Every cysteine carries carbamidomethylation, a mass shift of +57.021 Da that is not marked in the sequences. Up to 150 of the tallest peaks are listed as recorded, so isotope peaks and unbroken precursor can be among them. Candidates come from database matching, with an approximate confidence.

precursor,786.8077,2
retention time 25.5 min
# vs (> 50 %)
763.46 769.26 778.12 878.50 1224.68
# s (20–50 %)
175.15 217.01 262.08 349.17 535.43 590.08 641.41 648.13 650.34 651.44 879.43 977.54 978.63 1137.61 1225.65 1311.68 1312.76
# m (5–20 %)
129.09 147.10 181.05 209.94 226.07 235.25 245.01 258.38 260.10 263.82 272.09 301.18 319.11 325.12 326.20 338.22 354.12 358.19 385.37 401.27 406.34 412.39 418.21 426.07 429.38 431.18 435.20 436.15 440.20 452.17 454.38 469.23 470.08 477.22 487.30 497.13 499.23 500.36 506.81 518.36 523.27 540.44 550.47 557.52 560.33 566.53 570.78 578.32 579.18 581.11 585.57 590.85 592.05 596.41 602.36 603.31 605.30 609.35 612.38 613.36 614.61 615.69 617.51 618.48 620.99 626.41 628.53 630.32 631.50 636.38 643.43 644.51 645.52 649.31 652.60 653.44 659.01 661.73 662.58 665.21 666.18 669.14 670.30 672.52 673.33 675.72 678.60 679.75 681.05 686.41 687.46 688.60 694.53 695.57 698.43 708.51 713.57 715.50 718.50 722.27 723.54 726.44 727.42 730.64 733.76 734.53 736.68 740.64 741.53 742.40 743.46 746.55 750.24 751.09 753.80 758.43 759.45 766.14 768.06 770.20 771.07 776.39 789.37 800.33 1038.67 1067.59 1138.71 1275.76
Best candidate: M(ox)NSSCVDIDECAR 99%
Modified residues: oxidation on M1; Formula: C58H97N19O26S3; Calculated mass: 1571.6014 Da; Error: -0.4 ppm; Bond coverage: 10 of 12; Observed mass: 1571.601 Da; Residues the ladder does not order: M1-N2, C11-A12
Peak labels:
y1: 175.15
y3: 406.34
y4: 535.43
y5: 650.34
y6: 763.46
y7: 878.50
y8: 977.54
y9: 1137.61
y10: 1224.68
y11: 1311.68
b2: 262.08
b3: 349.17
y4-NH3: 518.36
b4-H2O: 418.21
b5-H2O: 578.32
b5-NH3: 579.18
parent-H2O(2+): 778.12
y5 iso1: 651.44
y7 iso1: 879.43
y8 iso1: 978.63
y9 iso1: 1138.71
y10 iso1: 1225.65
y11 iso1: 1312.76

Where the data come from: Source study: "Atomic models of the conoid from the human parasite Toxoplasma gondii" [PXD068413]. The sample was taken from Toxoplasma gondii. The proteins underwent trypsin digestion. Acquisition was done on Orbitrap Eclipse. The fragment scans are low resolution (about ±0.5 m/z).